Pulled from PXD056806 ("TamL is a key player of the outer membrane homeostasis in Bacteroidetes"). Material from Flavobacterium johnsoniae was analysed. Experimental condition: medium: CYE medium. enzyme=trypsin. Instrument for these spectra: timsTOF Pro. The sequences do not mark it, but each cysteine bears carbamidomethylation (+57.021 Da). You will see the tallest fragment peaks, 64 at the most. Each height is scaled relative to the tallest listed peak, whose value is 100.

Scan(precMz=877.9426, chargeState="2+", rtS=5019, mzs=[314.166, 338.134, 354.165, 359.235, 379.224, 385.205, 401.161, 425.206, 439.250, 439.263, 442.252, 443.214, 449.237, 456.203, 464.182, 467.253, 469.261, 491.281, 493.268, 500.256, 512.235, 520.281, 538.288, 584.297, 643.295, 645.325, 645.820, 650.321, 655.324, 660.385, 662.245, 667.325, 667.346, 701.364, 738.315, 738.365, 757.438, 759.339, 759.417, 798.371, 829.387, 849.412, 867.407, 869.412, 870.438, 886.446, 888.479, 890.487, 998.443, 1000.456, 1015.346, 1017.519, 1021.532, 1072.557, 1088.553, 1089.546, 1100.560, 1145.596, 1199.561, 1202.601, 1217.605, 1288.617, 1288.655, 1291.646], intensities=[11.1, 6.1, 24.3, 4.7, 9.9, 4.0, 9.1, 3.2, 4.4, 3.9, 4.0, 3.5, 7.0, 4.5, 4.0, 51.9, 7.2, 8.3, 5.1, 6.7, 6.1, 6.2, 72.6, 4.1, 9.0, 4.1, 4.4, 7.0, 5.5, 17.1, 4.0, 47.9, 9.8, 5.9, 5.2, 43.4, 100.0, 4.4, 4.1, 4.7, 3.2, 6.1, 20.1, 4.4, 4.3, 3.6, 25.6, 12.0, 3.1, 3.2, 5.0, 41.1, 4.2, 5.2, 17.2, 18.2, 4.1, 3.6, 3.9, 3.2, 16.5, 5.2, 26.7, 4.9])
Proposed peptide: (-18.01)-EIELAEAEMPGLMALR
ID confidence: leaning
Also possible: none
Annotated peaks: 757.438 y7; 538.288 b5; 467.253 b4; 667.325 b6; 738.365 b7; 1017.519 y9; 1288.655 y12; 888.479 y8; 354.165 b3; 867.407 b8; 1088.553 y10; 660.385 y6; 1217.605 y11; 449.237 b4-H2O; 500.256 y9-H2O^2; 520.281 b5-H2O; 701.364 y13^2; 359.235 y3; 385.205 internal LAEA; 443.214 internal ELAE; 998.443 b9